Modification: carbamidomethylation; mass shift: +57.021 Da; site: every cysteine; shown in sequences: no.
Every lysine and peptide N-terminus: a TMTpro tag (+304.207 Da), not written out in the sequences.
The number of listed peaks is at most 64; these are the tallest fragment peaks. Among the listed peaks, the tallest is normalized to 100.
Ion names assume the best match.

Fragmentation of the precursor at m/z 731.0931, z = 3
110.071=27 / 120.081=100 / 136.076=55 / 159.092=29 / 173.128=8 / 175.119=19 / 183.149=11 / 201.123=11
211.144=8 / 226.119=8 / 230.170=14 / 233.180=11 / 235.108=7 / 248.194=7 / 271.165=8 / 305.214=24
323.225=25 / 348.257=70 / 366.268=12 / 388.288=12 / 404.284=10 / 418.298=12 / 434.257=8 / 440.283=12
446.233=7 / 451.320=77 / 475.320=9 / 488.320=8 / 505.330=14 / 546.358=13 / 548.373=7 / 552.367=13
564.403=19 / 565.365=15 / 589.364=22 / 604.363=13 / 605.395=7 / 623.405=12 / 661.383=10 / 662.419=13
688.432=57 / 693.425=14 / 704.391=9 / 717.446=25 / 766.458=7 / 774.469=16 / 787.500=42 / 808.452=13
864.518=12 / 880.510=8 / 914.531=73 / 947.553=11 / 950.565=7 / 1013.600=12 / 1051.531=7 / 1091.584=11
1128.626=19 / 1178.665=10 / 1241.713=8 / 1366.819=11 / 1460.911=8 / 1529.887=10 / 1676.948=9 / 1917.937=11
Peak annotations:
* 175.119 = y1
* 488.320 = y4
* 704.391 = y6
* 914.531 = y8
* 1013.600 = y9
* 1128.626 = y10
* 1241.713 = y11
* 589.364 = b3
* 688.432 = b4
* 787.500 = b5
* 950.565 = b6
* 1178.665 = b8
* 136.076 = Y immonium
* 305.214 = whole tag
Best match: NGIVVYLDVPLTDIISR
Certainty: very high, 99%
Elemental formula: C94[13C]7H168N22[15N]2O29
Calculated mass: 2190.2585 Da
Error: -0.5 ppm
Protein: Threonine synthase-like 1 (Thnsl1, E9PTK4)
Location: 148-164
Measured neutral mass: 2190.257 Da
Residues the ladder does not order: N1-I3, P10-L11, T12-D13, I14-S16

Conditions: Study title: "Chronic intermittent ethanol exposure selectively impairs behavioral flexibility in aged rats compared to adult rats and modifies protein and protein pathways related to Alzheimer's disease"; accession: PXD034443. Sample source (organism): Rattus norvegicus. Conditions of this sample: material: hippocampus; time: aged (70 weeks old at start); tmt mix: ethanol gavage and water gavage rats; fraction: 10. The peptides result from digestion with trypsin. Acquisition was done on Q Exactive HF.